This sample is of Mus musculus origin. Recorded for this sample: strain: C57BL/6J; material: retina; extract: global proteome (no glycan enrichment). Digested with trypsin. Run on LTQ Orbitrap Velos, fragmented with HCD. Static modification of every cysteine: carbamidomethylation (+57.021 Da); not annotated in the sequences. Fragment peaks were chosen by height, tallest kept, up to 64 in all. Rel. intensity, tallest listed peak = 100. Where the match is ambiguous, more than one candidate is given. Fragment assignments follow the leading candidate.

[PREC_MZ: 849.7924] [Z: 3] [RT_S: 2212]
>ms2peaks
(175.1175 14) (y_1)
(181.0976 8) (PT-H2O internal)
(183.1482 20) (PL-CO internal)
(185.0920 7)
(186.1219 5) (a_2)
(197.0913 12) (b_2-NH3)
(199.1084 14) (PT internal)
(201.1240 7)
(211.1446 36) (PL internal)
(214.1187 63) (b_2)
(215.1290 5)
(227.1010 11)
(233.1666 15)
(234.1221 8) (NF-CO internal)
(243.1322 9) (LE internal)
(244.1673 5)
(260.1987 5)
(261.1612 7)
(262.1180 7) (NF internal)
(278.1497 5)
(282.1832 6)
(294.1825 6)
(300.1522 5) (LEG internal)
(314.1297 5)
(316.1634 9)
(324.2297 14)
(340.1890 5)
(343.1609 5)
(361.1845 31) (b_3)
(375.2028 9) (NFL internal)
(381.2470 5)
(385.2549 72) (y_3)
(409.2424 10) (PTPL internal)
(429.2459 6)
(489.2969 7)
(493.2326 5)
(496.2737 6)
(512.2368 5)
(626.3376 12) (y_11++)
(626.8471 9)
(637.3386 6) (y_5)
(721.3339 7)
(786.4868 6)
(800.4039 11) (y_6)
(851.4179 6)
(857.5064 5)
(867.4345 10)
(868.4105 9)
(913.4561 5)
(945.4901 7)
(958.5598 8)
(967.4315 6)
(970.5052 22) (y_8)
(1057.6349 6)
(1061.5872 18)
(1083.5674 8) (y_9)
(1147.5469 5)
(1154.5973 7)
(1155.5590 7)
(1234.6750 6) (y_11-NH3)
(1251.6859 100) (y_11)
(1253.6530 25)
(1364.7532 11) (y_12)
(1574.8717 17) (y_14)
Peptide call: VNFLEGDPTPLLPALGLYHDPLR
P(correct): 0.90
PTMs: none
Formula: C119H183N29O33
Calculated monoisotopic mass: 2546.3533 Da
Error: +0.8 ppm
Intensity explained: 64%
Bonds covered: 11 of 22
Taxon: Mus musculus
Precursor neutral mass: 2546.355 Da
Stretches of unproven order: V1-N2, L4-T9, P10-L11, P13-A14, G16-L17, H19-D20, P21-L22